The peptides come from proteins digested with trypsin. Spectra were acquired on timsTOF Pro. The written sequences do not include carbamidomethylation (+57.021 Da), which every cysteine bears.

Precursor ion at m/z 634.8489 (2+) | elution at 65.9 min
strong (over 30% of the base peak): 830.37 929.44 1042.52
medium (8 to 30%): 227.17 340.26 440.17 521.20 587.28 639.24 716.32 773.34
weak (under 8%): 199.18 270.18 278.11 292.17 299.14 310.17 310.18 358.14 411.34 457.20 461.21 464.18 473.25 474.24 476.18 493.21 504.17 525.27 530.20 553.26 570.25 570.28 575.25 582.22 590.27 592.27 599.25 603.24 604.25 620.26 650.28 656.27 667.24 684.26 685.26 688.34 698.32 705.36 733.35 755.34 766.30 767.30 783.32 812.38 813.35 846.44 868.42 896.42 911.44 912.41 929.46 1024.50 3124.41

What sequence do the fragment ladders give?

The 2+ precursor ion, m/z 634.8489, has neutral mass 1267.683 Da.

Starting from water plus a proton (19.018), the y series reads from the C-terminus:
y2 310.18: +291.16 = a gap (could be K + Y, in either order)
y3 473.25: +163.07 = Y
y4 587.28: +114.03 = N
y5 716.32: +129.04 = E
y6 773.34: +57.02 = G
y7 830.37: +57.03 = G
y8 929.44: +99.07 = V
y9 1042.52: +113.08 = L/I
Last y -> MH+ (whole peptide): 226.17 = a mass that would fit L/I + L/I

Beginning at a proton (1.007), read the b ions from the N-terminus:
b2 227.17: +226.16 = a mass that would fit L/I + L/I
b3 340.26: +113.09 = L/I

These singly charged ions give only part of the sequence: [226.16 Da]LVGGENY[291.16 Da]. Any L could be I.

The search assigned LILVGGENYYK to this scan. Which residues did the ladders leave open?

226.16 Da is LI, whose residues add up to 226.168.
291.16 Da is YK, whose residues add up to 291.158.
Calculated mass 1267.681 Da; observed 1267.683 Da.

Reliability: very high, 99%
Peak annotations: 830.37: y7 | 929.44: y8 | 1042.52: y9 | 773.34: y6 | 587.28: y4 | 227.17: b2 | 716.32: y5 | 340.26: b3 | 813.35: y7-NH3 | 358.14: int(GGEN) | 473.25: y3 | 1024.50: y9-H2O | 310.18: y2 | 912.41: y8-NH3 | 755.34: y6-H2O | 570.25: y4-NH3 | 911.44: y8-H2O | 292.17: y2-H2O | 270.18: int(LVG) | 464.18: int(GENY) | 698.32: y5-H2O | 199.18: a2